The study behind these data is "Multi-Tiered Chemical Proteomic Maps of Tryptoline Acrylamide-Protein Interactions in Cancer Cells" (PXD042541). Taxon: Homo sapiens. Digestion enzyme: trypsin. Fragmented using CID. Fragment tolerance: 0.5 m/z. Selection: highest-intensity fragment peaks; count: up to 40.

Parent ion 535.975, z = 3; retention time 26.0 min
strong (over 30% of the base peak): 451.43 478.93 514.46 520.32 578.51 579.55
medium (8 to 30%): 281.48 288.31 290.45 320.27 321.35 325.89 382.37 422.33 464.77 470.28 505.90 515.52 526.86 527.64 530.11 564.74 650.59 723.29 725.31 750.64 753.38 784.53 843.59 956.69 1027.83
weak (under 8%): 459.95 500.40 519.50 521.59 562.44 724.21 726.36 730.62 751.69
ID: RQEMANILAQK(tmtpro)
Confidence in the match: secure, 99%
Close rivals: none
PTMs: a TMTpro tag on K11
Intensity explained: 65%
Bonds covered: 5 of 10
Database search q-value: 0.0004
Protein: Engulfment and cell motility protein 1 (ELMO1, Q92556)
Taxon: Homo sapiens
Order not fixed by the main ion series: R1-N6
Marked peaks: 451.43 is y1 | 579.55 is y2 | 290.45 is y2^2 | 650.59 is y3 | 325.89 is y3^2 | 382.37 is y4^2 | 730.62 is b6 | 843.59 is b7 | 422.33 is b7^2 | 956.69 is b8 | 478.93 is b8^2 | 1027.83 is b9 | 514.46 is b9^2 | 578.51 is b10^2 | 562.44 is y2-17 | 530.11 is precursor-18^3